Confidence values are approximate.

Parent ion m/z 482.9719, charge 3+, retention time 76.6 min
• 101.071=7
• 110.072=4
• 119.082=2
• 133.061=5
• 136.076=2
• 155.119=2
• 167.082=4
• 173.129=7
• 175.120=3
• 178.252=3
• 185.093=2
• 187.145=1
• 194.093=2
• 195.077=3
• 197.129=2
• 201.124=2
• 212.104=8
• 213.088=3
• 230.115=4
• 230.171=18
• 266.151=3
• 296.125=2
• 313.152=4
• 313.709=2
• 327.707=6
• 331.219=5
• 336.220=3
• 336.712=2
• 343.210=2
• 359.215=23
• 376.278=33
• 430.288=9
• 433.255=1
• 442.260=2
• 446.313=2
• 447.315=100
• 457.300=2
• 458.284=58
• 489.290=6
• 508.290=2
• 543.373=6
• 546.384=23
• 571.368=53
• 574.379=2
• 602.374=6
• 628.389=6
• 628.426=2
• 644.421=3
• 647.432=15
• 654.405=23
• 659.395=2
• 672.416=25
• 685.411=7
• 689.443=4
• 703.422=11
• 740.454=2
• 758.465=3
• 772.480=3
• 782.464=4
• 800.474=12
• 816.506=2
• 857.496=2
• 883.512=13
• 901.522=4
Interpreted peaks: 447.32 -> y2, 458.28 -> b2, 571.37 -> b3, 376.28 -> y1, 672.42 -> b4, 546.38 -> y3, 359.22 -> b1, 654.41 -> b4-H2O, 230.17 -> intact tag, 647.43 -> y4, 883.51 -> b6-H2O, 800.47 -> b5, 430.29 -> a2, 212.10 -> internal TQ-H2O, 173.13 -> internal TV-CO, 101.07 -> immonium Q, 543.37 -> a3, 331.22 -> a1, 901.52 -> b6, 782.46 -> b5-H2O, 230.12 -> internal TQ, 644.42 -> a4, 772.48 -> a5, 758.47 -> y5-NH3, 201.12 -> internal TV
Peptide: [TMT6plex]-EVLTQTVAK[TMT6plex] 0.99
Monoisotopic mass: 1445.8859 Da; Mass error: +5.5 ppm; Bond coverage: 8 of 8; Protein match: Ribonuclease Y (rny, Q24W62); Position in protein: 135-143; Precursor neutral mass: 1445.894 Da

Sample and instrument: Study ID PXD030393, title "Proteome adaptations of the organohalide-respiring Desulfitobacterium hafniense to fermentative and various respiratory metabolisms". Origin (species): Desulfitobacterium hafniense DCB-2. Proteins were subjected to digestion with trypsin. Acquisition: HCD on Orbitrap Fusion Lumos.